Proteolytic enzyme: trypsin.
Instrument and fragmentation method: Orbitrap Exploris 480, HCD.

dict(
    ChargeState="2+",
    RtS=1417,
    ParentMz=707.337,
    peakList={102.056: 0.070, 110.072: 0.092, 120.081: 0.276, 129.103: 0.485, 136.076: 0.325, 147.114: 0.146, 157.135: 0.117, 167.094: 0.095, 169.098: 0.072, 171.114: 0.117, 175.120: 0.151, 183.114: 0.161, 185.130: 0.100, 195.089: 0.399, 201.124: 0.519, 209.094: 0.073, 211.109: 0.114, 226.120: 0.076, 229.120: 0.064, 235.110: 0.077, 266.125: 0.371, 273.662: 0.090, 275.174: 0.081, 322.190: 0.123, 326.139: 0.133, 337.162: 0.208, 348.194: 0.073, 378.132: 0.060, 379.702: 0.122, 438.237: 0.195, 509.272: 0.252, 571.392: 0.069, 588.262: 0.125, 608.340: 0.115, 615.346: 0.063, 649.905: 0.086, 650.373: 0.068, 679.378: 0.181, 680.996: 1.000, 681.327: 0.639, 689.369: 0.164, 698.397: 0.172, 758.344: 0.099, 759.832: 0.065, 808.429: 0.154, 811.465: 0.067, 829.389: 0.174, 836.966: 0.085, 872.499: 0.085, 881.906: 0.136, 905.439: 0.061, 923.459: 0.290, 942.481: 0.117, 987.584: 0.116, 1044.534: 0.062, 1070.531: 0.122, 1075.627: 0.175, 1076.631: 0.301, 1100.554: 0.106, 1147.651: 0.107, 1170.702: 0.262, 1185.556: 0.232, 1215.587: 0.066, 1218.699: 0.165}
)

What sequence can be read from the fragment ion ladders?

For precursor m/z 707.337 and charge 2+: neutral mass 1412.659 Da.

The y series is read from the C-terminus and starts from water plus a proton (19.018):
y1 147.114: +128.096 = K
y2 275.174: +128.060 = Q
y3 438.237: +163.063 = Y
y4 509.272: +71.035 = A
y5 608.340: +99.068 = V
y6 679.378: +71.038 = A
y7 808.429: +129.051 = E
y8 923.459: +115.030 = D
y9 1070.531: +147.072 = F
y10 1185.556: +115.025 = D
Remainder from the last y ion to MH+: 228.11 = a gap that may be D + L/I, or E + V, or M + P (this step gives no order)

Partial sequence: {228.11}DFDEAVAYQK.

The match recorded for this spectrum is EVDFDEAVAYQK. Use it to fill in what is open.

228.11 = EV (calculated 228.111)
Peptide mass: 1412.646 Da (calculated).

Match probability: 0.99
Peak annotations:
102.06: a1+
120.08: imm F
129.10: y1-H2O+
136.08: imm Y
147.11: y1+
201.12: a2+
211.11: b2-H2O+
229.12: b2+
275.17: y2+
326.14: b3-H2O+
378.13: int DFD
438.24: y3+
509.27: y4+
608.34: y5+
679.38: y6+
808.43: y7+
905.44: y8-H2O+
923.46: y8+
1070.53: y9+
1185.56: y10+